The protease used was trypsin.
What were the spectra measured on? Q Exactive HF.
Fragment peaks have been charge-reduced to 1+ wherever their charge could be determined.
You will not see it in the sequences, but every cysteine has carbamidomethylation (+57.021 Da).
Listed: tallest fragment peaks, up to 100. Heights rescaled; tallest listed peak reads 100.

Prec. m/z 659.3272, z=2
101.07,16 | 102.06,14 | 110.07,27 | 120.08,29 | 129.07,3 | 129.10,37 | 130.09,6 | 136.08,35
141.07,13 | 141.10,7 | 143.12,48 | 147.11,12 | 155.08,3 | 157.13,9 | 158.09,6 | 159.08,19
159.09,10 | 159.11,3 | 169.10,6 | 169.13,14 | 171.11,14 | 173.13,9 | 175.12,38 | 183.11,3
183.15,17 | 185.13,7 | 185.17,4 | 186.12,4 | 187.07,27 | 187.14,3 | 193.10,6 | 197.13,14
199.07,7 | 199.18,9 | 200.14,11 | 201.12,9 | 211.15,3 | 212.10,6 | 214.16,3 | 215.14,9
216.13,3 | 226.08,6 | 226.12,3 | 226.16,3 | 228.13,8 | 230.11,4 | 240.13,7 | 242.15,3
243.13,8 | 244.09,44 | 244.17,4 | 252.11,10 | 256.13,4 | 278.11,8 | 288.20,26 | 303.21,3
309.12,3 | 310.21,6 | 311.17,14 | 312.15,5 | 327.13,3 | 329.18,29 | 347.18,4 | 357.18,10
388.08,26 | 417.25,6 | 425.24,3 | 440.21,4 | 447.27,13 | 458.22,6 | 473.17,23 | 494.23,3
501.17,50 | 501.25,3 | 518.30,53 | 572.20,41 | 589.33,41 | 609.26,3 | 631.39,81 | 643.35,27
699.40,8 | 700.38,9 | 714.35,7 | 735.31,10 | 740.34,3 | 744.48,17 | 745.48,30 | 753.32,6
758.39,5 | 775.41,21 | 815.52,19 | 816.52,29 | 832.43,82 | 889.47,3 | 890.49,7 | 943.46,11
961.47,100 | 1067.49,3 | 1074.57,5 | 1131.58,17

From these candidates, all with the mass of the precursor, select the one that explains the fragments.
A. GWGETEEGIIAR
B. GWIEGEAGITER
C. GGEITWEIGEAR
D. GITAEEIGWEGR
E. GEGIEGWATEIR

E: GEGIEGWATEIR.

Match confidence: 0.99
Peak assignments:
y1	175.12
y2	288.20
y3	417.25
y5	589.33
y6	775.41
y7	832.43
y8	961.47
y9	1074.57
y10	1131.58
b2	187.07
b3	244.09
b4	357.18
y1-17	158.09
y6-17	758.39
y8-18	943.46
b3-18	226.08
a2	159.08
a4	329.18
imm. E	102.06
imm. W	159.09